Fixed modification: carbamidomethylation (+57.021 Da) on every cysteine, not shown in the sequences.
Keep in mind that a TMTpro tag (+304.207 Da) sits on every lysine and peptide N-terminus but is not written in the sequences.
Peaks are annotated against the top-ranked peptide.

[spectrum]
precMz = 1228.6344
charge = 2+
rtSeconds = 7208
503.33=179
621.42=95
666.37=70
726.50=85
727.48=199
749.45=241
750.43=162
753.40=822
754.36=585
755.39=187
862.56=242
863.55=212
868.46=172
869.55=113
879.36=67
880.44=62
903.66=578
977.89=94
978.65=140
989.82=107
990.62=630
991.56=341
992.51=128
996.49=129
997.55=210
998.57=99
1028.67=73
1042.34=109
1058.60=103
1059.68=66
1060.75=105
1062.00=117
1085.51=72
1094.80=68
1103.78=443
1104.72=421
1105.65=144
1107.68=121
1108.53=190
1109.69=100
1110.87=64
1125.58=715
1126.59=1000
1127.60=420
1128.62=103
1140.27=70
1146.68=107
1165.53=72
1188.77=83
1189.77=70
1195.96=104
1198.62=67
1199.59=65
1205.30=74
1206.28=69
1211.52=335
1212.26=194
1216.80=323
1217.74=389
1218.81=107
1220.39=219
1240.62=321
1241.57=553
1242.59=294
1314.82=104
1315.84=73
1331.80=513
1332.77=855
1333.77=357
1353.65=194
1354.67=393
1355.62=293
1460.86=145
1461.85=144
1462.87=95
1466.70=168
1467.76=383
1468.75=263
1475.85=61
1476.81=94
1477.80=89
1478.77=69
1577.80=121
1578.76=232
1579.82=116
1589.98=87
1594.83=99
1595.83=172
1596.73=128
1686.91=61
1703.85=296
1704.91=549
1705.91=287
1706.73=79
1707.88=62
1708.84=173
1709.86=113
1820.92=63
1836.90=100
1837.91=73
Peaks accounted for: y4 (503.33) | y5 +Y (666.37) | y6 +S (753.40) | y7 +D (868.46) | y8 +Q (996.49) | y9 +E (1125.58) | y10 +D (1240.62) | y11 +I (1353.65) | y12 +L (1466.70) | y13 +Q (1594.83) | b3 +TSQ (621.42) | b4 +Q (749.45) | b5 +L (862.56) | b6 +Q (990.62) | b7 +L (1103.78) | b8 +I (1216.80) | b9 +D (1331.80) | b10 +E (1460.86) | b12 +QD (1703.85) | y9-NH3 (1108.53) | y13-NH3 (1577.80) | b8-H2O (1198.62) | b9-NH3 (1314.82) | b12-NH3 (1686.91) | a8 (1188.77) | y7 13C (869.55) | b6 13C (991.56) | y9-NH3 13C (1109.69) | b9-NH3 13C (1315.84) | b10 13C (1461.85)
Likeliest peptide: TSQQLQLIDEQDSYIQSR
Posterior probability: 99%
Modified residues: only the fixed ones; Calculated monoisotopic mass: 2455.2515 Da; Error: +1.1 ppm; From protein: Syntaxin-5 (STX5, Q13190); Protein positions: 252-269; Organism: Homo sapiens

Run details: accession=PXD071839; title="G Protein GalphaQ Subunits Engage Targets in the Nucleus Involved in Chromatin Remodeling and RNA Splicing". Sample: Homo sapiens. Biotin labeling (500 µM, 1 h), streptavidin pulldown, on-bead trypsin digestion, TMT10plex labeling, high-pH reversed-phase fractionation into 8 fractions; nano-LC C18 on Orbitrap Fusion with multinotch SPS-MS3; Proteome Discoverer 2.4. Sample details: strain: HEK293A; material: cells; extract: streptavidin pulldown of biotinylated proteins; multiplexed conditions: Galphaq(Q209L)-TurboID, Galphaq(wild type)-TurboID, TurboID-CaaX control. The proteins underwent trypsin digestion. How were the spectra acquired? On Orbitrap Fusion, using CID. Fragment m/z values are accurate only to about 0.5.